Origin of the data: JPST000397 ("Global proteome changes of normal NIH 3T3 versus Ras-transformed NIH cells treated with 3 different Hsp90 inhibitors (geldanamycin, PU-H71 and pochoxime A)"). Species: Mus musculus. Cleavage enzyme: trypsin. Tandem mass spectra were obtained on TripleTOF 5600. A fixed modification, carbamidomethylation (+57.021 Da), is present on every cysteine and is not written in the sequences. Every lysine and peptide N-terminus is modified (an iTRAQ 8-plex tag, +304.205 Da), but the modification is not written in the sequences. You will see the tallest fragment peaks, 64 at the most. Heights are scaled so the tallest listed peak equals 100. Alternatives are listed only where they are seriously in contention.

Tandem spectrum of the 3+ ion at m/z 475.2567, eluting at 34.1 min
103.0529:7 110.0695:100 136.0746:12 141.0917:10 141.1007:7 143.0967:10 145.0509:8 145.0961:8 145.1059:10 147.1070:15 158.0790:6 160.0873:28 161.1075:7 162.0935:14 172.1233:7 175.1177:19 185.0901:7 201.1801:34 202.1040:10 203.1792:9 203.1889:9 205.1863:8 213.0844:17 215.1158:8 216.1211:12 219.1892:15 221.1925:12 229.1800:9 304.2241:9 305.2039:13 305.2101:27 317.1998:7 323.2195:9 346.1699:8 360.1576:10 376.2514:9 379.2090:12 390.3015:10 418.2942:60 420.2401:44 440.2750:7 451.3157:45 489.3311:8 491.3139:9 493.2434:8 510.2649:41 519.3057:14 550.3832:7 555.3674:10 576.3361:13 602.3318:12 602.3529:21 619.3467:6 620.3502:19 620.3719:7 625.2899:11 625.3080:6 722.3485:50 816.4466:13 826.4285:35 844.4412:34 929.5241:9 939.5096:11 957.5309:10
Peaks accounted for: 110.0695 = immonium H; 418.2942 = b1; 722.3485 = y6; 510.2649 = y4; 305.2101 = tag ion; 175.1177 = y1; 625.2899 = y5; 390.3015 = a1; 346.1699 = y3-NH3
Peptide candidates:
1. IHFPDFSTR	very high
Mods: only the fixed ones
Calculated monoisotopic mass: 1422.7563 Da
Cleavages seen: 5 of 8
Protein's organism: Mus musculus